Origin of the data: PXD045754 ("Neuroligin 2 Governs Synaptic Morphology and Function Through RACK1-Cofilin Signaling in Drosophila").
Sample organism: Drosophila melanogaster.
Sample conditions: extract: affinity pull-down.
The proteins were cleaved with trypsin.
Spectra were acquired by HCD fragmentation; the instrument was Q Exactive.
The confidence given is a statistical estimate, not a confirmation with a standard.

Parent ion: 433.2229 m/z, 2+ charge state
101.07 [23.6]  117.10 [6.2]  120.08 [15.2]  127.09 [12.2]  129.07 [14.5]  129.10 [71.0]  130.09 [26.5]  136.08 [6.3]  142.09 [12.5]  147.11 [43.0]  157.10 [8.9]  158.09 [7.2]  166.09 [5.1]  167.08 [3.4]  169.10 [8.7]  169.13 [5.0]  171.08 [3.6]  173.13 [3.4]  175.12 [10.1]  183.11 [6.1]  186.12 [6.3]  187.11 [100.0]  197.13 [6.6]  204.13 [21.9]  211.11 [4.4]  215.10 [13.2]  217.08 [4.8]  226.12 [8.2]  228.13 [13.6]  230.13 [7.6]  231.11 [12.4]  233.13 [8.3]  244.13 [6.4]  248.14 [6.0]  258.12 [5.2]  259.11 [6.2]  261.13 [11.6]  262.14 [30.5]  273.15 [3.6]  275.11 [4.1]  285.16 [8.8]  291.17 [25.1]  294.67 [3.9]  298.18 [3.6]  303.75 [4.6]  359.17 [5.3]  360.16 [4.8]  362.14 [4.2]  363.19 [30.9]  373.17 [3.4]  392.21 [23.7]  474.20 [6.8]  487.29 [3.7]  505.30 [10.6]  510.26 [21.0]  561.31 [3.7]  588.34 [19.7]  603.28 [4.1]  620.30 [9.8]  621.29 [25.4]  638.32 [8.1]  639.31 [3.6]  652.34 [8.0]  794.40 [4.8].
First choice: AGVQFTDK
Posterior probability: 99%
Could also be: none found
Modified residues: none
Chemical formula: C38H60N10O13
Error: -3.3 ppm
Backbone bonds with an ion: 7 of 7
Fragment matches:
101.07 [23.6](a2)  117.10 [6.2](unassigned)  120.08 [15.2](imm F)  127.09 [12.2](unassigned)  129.07 [14.5](b2)  129.10 [71.0](y1-H2O)  130.09 [26.5](y1-NH3)  136.08 [6.3](unassigned)  142.09 [12.5](unassigned)  147.11 [43.0](y1)  157.10 [8.9](unassigned)  158.09 [7.2](unassigned)  166.09 [5.1](unassigned)  167.08 [3.4](unassigned)  169.10 [8.7](unassigned)  169.13 [5.0](unassigned)  171.08 [3.6](unassigned)  173.13 [3.4](unassigned)  175.12 [10.1](unassigned)  183.11 [6.1](unassigned)  186.12 [6.3](unassigned)  187.11 [100.0](unassigned)  197.13 [6.6](unassigned)  204.13 [21.9](unassigned)  211.11 [4.4](unassigned)  215.10 [13.2](unassigned)  217.08 [4.8](unassigned)  226.12 [8.2](unassigned)  228.13 [13.6](b3)  230.13 [7.6](unassigned)  231.11 [12.4](unassigned)  233.13 [8.3](unassigned)  244.13 [6.4](y2-H2O)  248.14 [6.0](unassigned)  258.12 [5.2](unassigned)  259.11 [6.2](unassigned)  261.13 [11.6](unassigned)  262.14 [30.5](y2)  273.15 [3.6](unassigned)  275.11 [4.1](unassigned)  285.16 [8.8](int GVQ)  291.17 [25.1](unassigned)  294.67 [3.9](unassigned)  298.18 [3.6](unassigned)  303.75 [4.6](unassigned)  359.17 [5.3](unassigned)  360.16 [4.8](unassigned)  362.14 [4.2](unassigned)  363.19 [30.9](y3)  373.17 [3.4](unassigned)  392.21 [23.7](unassigned)  474.20 [6.8](unassigned)  487.29 [3.7](unassigned)  505.30 [10.6](unassigned)  510.26 [21.0](y4)  561.31 [3.7](unassigned)  588.34 [19.7](unassigned)  603.28 [4.1](unassigned)  620.30 [9.8](y5-H2O)  621.29 [25.4](y5-NH3)  638.32 [8.1](y5)  639.31 [3.6](unassigned)  652.34 [8.0](unassigned)  794.40 [4.8](y7).